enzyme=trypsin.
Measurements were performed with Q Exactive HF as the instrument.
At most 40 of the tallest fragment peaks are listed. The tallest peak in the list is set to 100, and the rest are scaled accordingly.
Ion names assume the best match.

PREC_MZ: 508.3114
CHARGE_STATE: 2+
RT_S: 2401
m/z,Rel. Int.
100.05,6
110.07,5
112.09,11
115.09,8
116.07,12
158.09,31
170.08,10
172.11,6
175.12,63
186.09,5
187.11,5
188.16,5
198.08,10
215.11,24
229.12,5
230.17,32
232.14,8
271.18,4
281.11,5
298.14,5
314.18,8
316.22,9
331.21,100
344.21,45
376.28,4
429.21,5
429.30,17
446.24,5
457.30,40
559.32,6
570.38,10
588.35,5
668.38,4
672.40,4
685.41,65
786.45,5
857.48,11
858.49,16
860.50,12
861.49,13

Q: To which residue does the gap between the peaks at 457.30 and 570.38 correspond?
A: gap=113.08; residue=leucine or isoleucine (L/I); residue mass=113.08

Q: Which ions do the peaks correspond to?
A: 175.12 = y1 +R, 232.14 = y2 +G, 331.21 = y3 +V, 446.24 = y4 +D, 559.32 = y5 +I, 672.40 = y6 +I, 344.21 = b1 +(tmt)-N, 457.30 = b2 +I, 570.38 = b3 +I, 685.41 = b4 +D, 158.09 = y1-17, 215.11 = y2-17, 314.18 = y3-17, 429.21 = y4-17, 668.38 = b4-17, 316.22 = a1, 429.30 = a2, 229.12 = internal ID, 112.09 = imm R-17, 230.17 = whole tag

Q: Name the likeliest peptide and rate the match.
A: (tmt)-NIIDVGR - 0.99